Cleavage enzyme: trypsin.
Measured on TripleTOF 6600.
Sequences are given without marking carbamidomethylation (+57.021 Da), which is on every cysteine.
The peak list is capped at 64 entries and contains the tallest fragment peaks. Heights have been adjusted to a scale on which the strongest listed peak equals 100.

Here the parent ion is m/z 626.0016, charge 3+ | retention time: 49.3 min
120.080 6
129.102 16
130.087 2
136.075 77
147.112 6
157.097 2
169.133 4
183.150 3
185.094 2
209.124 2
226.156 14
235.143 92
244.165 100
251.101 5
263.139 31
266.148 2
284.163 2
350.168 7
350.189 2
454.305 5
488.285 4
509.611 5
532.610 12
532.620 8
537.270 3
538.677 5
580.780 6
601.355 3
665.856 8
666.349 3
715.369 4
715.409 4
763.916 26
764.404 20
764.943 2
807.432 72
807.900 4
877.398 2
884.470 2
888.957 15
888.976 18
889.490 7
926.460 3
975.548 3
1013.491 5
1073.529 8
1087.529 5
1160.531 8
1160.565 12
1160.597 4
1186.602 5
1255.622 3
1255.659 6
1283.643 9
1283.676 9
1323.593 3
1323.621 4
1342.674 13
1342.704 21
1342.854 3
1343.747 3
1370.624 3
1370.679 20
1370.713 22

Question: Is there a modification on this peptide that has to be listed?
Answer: Negative.

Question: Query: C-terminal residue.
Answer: Lysine [K].

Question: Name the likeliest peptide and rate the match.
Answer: VYSPVESIRDEFPIPK
Est. probability: 99%

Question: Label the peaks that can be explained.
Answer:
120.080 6 Imm-F
129.102 16 y1-H2O
130.087 2 y1-NH3
136.075 77 Imm-Y
147.112 6 y1
157.097 2 internal-SP-CO
169.133 4 unknown
183.150 3 unknown
185.094 2 internal-SP
209.124 2 unknown
226.156 14 y2-H2O
235.143 92 a2
244.165 100 y2
251.101 5 internal-YS
263.139 31 b2
266.148 2 internal-SPV-H2O
284.163 2 internal-SPV
350.168 7 b3
350.189 2 unknown
454.305 5 y4
488.285 4 unknown
509.611 5 y13³⁺
532.610 12 unknown
532.620 8 unknown
537.270 3 unknown
538.677 5 unknown
580.780 6 unknown
601.355 3 y5
665.856 8 y11²⁺
666.349 3 y11²⁺ M+1
715.369 4 y12²⁺
715.409 4 unknown
763.916 26 y13²⁺
764.404 20 y13²⁺ M+1
764.943 2 unknown
807.432 72 y14²⁺
807.900 4 b14-H2O²⁺
877.398 2 unknown
884.470 2 unknown
888.957 15 y15²⁺
888.976 18 unknown
889.490 7 unknown
926.460 3 unknown
975.548 3 unknown
1013.491 5 unknown
1073.529 8 unknown
1087.529 5 unknown
1160.531 8 unknown
1160.565 12 unknown
1160.597 4 unknown
1186.602 5 unknown
1255.622 3 unknown
1255.659 6 unknown
1283.643 9 unknown
1283.676 9 unknown
1323.593 3 unknown
1323.621 4 unknown
1342.674 13 unknown
1342.704 21 unknown
1342.854 3 unknown
1343.747 3 unknown
1370.624 3 unknown
1370.679 20 unknown
1370.713 22 unknown